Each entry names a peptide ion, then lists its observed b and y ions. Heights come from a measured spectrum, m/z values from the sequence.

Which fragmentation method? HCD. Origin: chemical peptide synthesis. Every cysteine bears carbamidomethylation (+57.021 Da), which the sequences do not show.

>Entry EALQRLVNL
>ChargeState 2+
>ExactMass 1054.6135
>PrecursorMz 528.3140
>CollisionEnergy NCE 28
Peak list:
132.10,100% <y1>
246.14,46% <y2>
462.77,24% <b8++>
598.33,16% <b5>
742.46,22% <y6>
810.48,56% <b7>
855.54,29% <y7>
924.53,64% <b8>
//

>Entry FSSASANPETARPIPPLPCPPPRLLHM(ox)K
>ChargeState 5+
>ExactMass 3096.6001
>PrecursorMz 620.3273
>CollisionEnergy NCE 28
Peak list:
147.11,3% <y1>
235.11,11% <b2>
294.15,9% <y2>
322.14,2% <b3>
329.19,2% <y5++>
422.23,2% <y10+++>
454.58,32% <y11+++>
504.29,9% <y8++>
551.25,3% <b6>
552.82,88% <y9++>
556.97,8% <y14+++>
610.29,8% <b12++>
632.84,16% <y10++>
658.82,3% <b13++>
665.29,10% <b7>
681.36,100% <y11++>
715.36,76% <b14++>
736.41,8% <y19+++>
737.90,5% <y12++>
763.88,4% <b15++>
779.43,3% <y20+++>
786.43,12% <y13++>
811.78,15% <y21+++>
834.96,8% <y14++>
868.95,3% <b17++>
910.53,3% <y7>
1007.58,6% <y8>
1104.63,35% <y9>
1264.67,3% <y10>
1361.72,4% <y11>
1429.71,4% <b14>
//

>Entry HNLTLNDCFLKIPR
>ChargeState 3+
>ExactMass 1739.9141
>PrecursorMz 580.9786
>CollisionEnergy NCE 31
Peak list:
175.12,15% <y1>
252.11,91% <b2>
257.18,9% <y4++>
272.17,97% <y2>
313.72,11% <y5++>
347.19,25% <b6++>
365.19,21% <b3>
385.26,75% <y3>
387.26,17% <y6++>
404.70,13% <b7++>
466.24,21% <b4>
467.27,52% <y7++>
484.72,3% <b8++>
513.35,100% <y4>
524.78,13% <y8++>
579.32,22% <b5>
626.43,71% <y5>
638.35,27% <y10++>
688.87,57% <y11++>
693.37,15% <b6>
735.38,4% <b12++>
745.41,60% <y12++>
773.50,35% <y6>
802.43,55% <y13++>
808.39,41% <b7>
933.53,15% <y7>
968.43,18% <b8>
1048.56,15% <y8>
1115.49,13% <b9>
1162.60,19% <y9>
1228.58,6% <b10>
1275.69,9% <y10>
1376.74,8% <y11>
//

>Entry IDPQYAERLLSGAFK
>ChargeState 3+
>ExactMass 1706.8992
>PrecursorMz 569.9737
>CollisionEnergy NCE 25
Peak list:
147.11,1% <y1>
183.11,3% <y3++>
229.12,22% <b2>
294.18,1% <y2>
422.24,1% <y4>
446.27,1% <y8++>
487.24,1% <b8++>
509.27,1% <y5>
510.80,1% <y9++>
543.78,1% <b9++>
546.31,2% <y10++>
622.36,1% <y6>
627.85,10% <y11++>
688.33,1% <b6>
691.88,4% <y12++>
740.40,100% <y13++>
797.91,16% <y14++>
1254.68,1% <y11>
//

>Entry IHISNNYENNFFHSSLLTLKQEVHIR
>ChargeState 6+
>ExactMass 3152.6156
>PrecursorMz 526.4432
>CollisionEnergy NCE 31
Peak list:
175.12,18% <y1>
213.13,15% <y3++>
251.15,100% <b2>
262.67,20% <y4++>
283.16,3% <b5++>
288.20,18% <y2>
340.18,14% <b6++>
341.54,4% <y8+++>
364.23,67% <b3>
375.22,11% <y9+++>
412.92,14% <y10+++>
421.71,4% <b7++>
425.26,33% <y3>
450.61,5% <y11+++>
451.27,21% <b4>
455.27,47% <y7++>
508.63,10% <y13+++>
511.81,26% <y8++>
524.33,20% <y4>
554.32,45% <y14+++>
562.33,74% <y9++>
565.31,33% <b5>
603.34,34% <y15+++>
618.87,42% <y10++>
652.37,27% <y16+++>
653.37,30% <y5>
675.42,8% <y11++>
679.35,90% <b6>
690.38,22% <y17+++>
718.93,9% <y12++>
728.40,15% <y18+++>
762.45,30% <y13++>
771.41,5% <y19+++>
781.43,46% <y6>
830.98,14% <y14++>
842.42,4% <b7>
904.51,7% <y15++>
909.53,16% <y7>
1022.61,3% <y8>
1123.66,3% <y9>
//

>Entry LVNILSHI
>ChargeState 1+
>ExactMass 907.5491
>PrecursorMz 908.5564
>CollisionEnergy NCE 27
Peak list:
269.16,100% <y2>
327.20,62% <b3>
356.19,85% <y3>
440.29,50% <b4>
469.28,52% <y4>
582.36,24% <y5>
696.40,39% <y6>
777.46,62% <b7>
795.47,31% <y7>
//

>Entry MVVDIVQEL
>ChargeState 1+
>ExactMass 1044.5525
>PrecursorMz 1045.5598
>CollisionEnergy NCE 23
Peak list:
132.10,1% <y1>
231.12,4% <b2>
261.14,1% <y2>
330.18,4% <b3>
389.20,18% <y3>
445.21,29% <b4>
488.27,15% <y4>
558.30,100% <b5>
601.36,5% <y5>
657.36,84% <b6>
716.38,7% <y6>
785.42,44% <b7>
914.47,79% <b8>
//

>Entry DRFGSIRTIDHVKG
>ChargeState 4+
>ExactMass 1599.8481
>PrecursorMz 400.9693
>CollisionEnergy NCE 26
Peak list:
204.13,18% <y2>
220.63,38% <y4++>
272.14,10% <b2>
278.15,5% <y5++>
278.15,5% <b7+++>
303.20,21% <y3>
375.88,3% <y10+++>
385.21,4% <y7++>
394.89,4% <y11+++>
416.72,11% <b7++>
419.20,3% <b3>
433.56,16% <b11+++>
440.26,13% <y4>
443.91,6% <y12+++>
463.26,5% <y8++>
466.58,3% <b12+++>
467.25,18% <b8++>
476.23,4% <b4>
509.28,9% <b13+++>
519.81,4% <y9++>
523.79,22% <b9++>
563.26,8% <b5>
581.30,100% <b10++>
591.83,4% <y11++>
649.83,18% <b11++>
699.37,4% <b12++>
//

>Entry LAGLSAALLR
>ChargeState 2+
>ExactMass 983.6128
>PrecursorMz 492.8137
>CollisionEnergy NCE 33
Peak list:
175.12,13% <y1>
185.13,43% <b2>
242.15,54% <b3>
272.18,1% <y5++>
288.20,5% <y2>
315.70,1% <y6++>
355.23,2% <b4>
400.75,1% <y8++>
401.29,7% <y3>
436.27,1% <y9++>
442.27,1% <b5>
472.32,19% <y4>
513.30,2% <b6>
543.36,27% <y5>
584.34,1% <b7>
630.39,100% <y6>
697.42,1% <b8>
743.48,10% <y7>
800.50,88% <y8>
871.54,30% <y9>
//

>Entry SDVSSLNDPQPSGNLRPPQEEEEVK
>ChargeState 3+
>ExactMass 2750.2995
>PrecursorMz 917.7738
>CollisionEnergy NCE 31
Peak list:
147.11,3% <y1>
203.07,9% <b2>
246.18,7% <y2>
302.13,13% <b3>
375.22,2% <y3>
389.17,6% <b4>
476.20,3% <b5>
504.27,3% <y4>
542.76,2% <y9++>
589.28,3% <b6>
620.81,1% <y10++>
633.31,2% <y5>
677.35,1% <y11++>
703.33,2% <b7>
734.38,1% <y12++>
762.89,3% <y13++>
806.40,3% <y14++>
818.35,5% <b8>
854.93,59% <y15++>
918.96,5% <y16++>
967.48,100% <y17++>
1025.00,13% <y18++>
1082.02,20% <y19++>
1084.52,10% <y9>
1138.56,8% <y20++>
1182.08,8% <y21++>
1225.59,9% <y22++>
1240.62,1% <y10>
1708.85,8% <y15>
//

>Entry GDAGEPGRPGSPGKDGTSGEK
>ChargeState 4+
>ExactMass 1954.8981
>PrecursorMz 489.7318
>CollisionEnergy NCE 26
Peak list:
147.11,1% <y1>
173.06,9% <b2>
244.09,4% <b3>
301.11,1% <b4>
406.20,1% <y13+++>
420.21,1% <y4>
430.16,2% <b5>
477.24,1% <y15+++>
479.22,1% <b16+++>
488.24,4% <y10++>
509.59,100% <y16+++>
552.60,5% <y17+++>
560.27,1% <y12++>
571.61,35% <y18+++>
578.28,2% <y6>
595.29,44% <y19+++>
608.79,3% <y13++>
693.30,4% <y7>
715.36,1% <y15++>
763.88,21% <y16++>
821.40,1% <y8>
828.40,1% <y17++>
856.91,2% <y18++>
878.42,1% <y9>
975.47,1% <y10>
//

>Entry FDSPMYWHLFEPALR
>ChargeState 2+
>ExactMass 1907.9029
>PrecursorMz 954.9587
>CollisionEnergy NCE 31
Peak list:
175.12,24% <y1>
263.10,19% <b2>
288.20,3% <y2>
350.13,13% <b3>
359.24,3% <y3>
447.19,8% <b4>
456.29,96% <y4>
491.78,17% <y8++>
578.23,16% <b5>
584.82,8% <y9++>
585.34,30% <y5>
666.35,12% <y10++>
731.87,4% <y11++>
732.40,69% <y6>
741.29,12% <b6>
780.40,43% <y12++>
823.91,42% <y13++>
845.49,72% <y7>
881.42,5% <y14++>
927.37,9% <b7>
982.55,100% <y8>
1064.43,12% <b8>
1168.63,58% <y9>
1177.51,9% <b9>
1324.58,4% <b10>
1331.69,21% <y10>
1453.62,7% <b11>
1462.73,8% <y11>
1559.78,6% <y12>
1646.81,1% <y13>
//

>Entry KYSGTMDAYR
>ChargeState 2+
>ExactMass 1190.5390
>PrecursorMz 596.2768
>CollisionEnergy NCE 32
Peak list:
175.12,19% <y1>
292.17,10% <b2>
409.22,25% <y3>
524.25,7% <y4>
655.29,4% <y5>
756.33,4% <y6>
783.33,4% <b7>
813.36,21% <y7>
900.39,100% <y8>
1063.45,67% <y9>
//